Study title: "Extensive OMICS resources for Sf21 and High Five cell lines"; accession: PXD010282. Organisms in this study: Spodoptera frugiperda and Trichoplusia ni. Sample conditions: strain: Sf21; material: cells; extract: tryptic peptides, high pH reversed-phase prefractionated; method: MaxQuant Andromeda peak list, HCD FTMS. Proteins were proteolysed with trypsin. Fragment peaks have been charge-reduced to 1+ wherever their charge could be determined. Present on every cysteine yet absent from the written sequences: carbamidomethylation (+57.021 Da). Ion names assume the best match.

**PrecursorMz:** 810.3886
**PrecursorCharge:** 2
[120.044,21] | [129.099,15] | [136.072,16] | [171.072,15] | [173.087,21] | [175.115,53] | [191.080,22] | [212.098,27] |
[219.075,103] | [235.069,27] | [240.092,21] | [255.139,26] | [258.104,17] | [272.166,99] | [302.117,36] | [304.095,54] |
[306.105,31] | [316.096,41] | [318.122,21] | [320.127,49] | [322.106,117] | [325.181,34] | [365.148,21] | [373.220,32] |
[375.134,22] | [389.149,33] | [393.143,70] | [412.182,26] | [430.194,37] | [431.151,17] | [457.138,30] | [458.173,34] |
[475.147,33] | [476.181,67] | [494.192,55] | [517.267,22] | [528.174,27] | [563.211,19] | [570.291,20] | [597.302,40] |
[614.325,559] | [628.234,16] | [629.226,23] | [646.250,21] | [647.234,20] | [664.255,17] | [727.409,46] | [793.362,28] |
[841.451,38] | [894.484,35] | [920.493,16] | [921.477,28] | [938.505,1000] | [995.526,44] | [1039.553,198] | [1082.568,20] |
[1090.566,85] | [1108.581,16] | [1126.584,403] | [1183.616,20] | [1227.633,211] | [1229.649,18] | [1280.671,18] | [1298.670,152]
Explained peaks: M[Oxidation]AT-H2O internal at 302.117 | b3-H2O at 304.095 | M[Oxidation]AT internal at 320.127 | b3 at 322.106 | a4 at 365.148 | y3 at 373.220 | b4-H2O at 375.134 | b4 at 393.143 | b5-CH4SO at 430.194 | b5-H2O at 476.181 | b5 at 494.192 | b6-H2O at 563.211 | y6-NH3 at 597.302 | y6 at 614.325 | b7-H2O at 664.255 | y7 at 727.409 | y8 at 841.451 | y9-H2O at 920.493 | y9-NH3 at 921.477 | y9 at 938.505 | y10 at 1039.553 | y11-H2O at 1108.581 | y11 at 1126.584 | y12 at 1227.633 | y13 at 1298.670
Proposed sequence: SSM[Oxidation]ATSTPNLPGSTPR, 99%
PTMs: oxidation on M3 | Elemental formula: C65H110N20O26S | Calculated mass: 1618.7621 Da | Precursor mass error: +0.3 ppm | Bonds covered: 9 of 15 | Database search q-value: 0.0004 | Observed mass: 1618.763 Da